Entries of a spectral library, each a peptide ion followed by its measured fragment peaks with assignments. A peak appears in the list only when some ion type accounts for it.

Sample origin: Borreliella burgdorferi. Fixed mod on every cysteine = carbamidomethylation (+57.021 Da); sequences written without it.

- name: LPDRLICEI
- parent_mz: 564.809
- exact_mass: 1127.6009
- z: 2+
#ProductMz	RelativeIntensity	label
86.0967	100	imm L/I
102.0552	15	imm E
132.1022	17	y(1)
183.1497	19	a(2)
243.1346	37	y(2)-H2O
403.1657	12	y(3)-H2O
421.1763	16	y(3)
451.2315	52	y(7)-NH3++
482.2735	13	b(4)
508.2676	23	y(8)++
595.3589	33	b(5)
680.4479	19	a(6)
708.4432	55	b(6)
755.3895	16	internal PDRLIC
868.4737	19	b(7)
918.4749	27	y(7)
969.5233	19	a(8)
997.5165	41	b(8)
1015.5276	75	y(8)
Estimated probability: 99%

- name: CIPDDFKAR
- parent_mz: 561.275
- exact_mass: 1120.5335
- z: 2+
#ProductMz	RelativeIntensity	label
84.0810	11	imm K-NH3
86.0966	15	imm L/I
133.0433	5	a(1)
175.1193	4	y(1)
213.0874	4	internal PD
246.1276	75	a(2)
246.1570	2	y(2)
274.1227	5	b(2)
328.1146	3	internal PDD
374.2512	2	y(3)
424.7177	19	y(7)++
521.3206	13	y(4)
636.3477	18	y(5)
674.3149	2	internal PDDFKA
751.3748	12	y(6)
831.4026	4	y(7)-NH3
848.4269	100	y(7)
Estimated probability: 99%